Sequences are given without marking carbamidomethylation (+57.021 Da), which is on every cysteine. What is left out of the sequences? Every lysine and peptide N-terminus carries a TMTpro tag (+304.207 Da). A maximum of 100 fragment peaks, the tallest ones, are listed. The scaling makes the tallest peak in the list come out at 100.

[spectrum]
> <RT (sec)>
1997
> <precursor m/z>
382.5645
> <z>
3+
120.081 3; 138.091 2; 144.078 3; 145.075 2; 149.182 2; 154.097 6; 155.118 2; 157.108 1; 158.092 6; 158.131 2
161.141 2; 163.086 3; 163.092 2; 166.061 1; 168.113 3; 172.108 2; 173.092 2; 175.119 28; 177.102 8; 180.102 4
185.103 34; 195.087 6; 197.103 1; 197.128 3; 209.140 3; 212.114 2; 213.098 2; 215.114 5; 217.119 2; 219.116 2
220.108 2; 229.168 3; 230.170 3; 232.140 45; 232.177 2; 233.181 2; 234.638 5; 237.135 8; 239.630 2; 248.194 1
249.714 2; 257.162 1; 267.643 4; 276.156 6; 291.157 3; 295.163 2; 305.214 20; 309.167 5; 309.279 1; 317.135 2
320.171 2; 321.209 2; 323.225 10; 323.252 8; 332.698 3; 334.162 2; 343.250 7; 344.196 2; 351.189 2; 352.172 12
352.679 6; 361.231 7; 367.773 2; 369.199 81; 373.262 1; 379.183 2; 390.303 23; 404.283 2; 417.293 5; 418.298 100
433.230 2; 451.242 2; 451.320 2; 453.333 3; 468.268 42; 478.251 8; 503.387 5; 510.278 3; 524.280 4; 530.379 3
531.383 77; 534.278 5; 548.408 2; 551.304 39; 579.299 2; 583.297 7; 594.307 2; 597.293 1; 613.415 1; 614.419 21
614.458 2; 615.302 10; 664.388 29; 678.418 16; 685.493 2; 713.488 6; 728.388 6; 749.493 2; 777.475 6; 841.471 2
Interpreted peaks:
157.108 → y_1-H2O+
158.092 → y_1-NH3+
175.119 → y_1+
185.103 → y_3++
195.087 → int. HG
209.140 → int. VH-CO
215.114 → y_2-NH3+
232.140 → y_2+
234.638 → y_4++
237.135 → int. VH
305.214 → intact tag
351.189 → y_3-H2O+
352.172 → y_3-NH3+
361.231 → precursor-CH4SO+++
369.199 → y_3+
390.303 → a_1+
418.298 → b_1+
451.242 → y_4-NH3+
468.268 → y_4+
503.387 → a_2+
531.383 → b_2+
551.304 → y_5-CH4SO+
614.419 → b_3-CH4SO+
615.302 → y_5+
664.388 → y_6-CH4SO+
678.418 → b_3+
713.488 → b_4-CH4SO+
728.388 → y_6+
Possible identities:
- LLM(ox)VHGR: 99%
Modifications: oxidation on M3 | Elemental formula: C44[13C]7H89N13[15N]2O12S | Monoisotopic mass: 1144.6711 Da | Error: +0.5 ppm | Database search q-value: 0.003 | Observed mass: 1144.672 Da | Residues whose order the peaks leave open: none

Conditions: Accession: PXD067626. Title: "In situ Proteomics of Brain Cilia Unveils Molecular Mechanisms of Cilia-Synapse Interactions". Organism(s): Mus musculus. Experimental condition: extract: streptavidin-enriched biotinylated proteins; fraction: fraction 11. The protease here was trypsin. Fragmented by HCD.